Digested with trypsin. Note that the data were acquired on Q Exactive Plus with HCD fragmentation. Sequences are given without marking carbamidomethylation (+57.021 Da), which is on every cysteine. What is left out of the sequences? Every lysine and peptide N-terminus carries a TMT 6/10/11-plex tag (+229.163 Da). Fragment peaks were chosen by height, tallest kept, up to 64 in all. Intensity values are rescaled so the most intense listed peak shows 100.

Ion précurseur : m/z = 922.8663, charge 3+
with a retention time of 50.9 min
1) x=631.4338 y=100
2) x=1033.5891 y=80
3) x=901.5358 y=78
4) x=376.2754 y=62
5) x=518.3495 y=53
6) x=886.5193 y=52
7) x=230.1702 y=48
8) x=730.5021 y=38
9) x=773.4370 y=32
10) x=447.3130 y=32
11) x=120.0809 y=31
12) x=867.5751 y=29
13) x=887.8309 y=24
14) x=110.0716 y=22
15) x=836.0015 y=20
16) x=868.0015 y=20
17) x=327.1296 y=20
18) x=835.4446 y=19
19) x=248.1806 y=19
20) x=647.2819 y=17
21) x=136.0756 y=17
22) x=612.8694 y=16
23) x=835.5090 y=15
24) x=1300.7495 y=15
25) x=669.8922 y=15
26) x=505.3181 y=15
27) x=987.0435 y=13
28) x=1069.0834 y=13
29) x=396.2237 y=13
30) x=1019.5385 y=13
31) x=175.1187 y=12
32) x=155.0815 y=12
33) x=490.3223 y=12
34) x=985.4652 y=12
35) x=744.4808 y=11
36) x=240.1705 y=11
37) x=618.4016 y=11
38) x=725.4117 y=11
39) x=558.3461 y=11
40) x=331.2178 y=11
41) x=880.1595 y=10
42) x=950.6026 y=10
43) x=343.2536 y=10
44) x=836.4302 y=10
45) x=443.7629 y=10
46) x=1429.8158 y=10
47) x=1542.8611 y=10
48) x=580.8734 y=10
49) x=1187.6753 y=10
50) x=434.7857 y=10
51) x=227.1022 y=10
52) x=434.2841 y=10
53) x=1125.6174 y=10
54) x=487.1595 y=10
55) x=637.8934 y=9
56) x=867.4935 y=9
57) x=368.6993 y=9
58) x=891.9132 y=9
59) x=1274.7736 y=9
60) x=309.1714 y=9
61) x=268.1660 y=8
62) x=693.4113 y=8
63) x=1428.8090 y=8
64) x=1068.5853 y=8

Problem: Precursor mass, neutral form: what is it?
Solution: M = (m/z − 1.00728) × 3 = 2765.577 Da.

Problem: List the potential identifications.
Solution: TLNSQIFPGIQGGPLM(ox)HVIAAK (confidence 0.99)

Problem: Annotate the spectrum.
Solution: 376.2754 is y1, 447.3130 is y2, 518.3495 is y3, 631.4338 is y4, 730.5021 is y5, 434.2841 is y6++, 612.8694 is y9++, 669.8922 is y11++, 867.4935 is y15++, 331.2178 is b1, 558.3461 is b3, 773.4370 is b5, 886.5193 is b6, 1033.5891 is b7, 1300.7495 is b10, 1428.8090 is b11, 1542.8611 is b13, 1068.5853 is b18++, 950.6026 is y7-CH4SO, 580.8734 is y9-CH4SO++, 1274.7736 is y11-CH4SO, 637.8934 is y11-CH4SO++, 725.4117 is y12-NH3++, 901.5358 is precursor-CH4SO+++, 155.0815 is int PG, 268.1660 is int PGI, 396.2237 is int PGIQ, 110.0716 is imm(H), 120.0809 is imm(F), 230.1702 is tag ion, 434.7857 is y6++ isotope, 1069.0834 is b18++ isotope, 1429.8158 is b11 isotope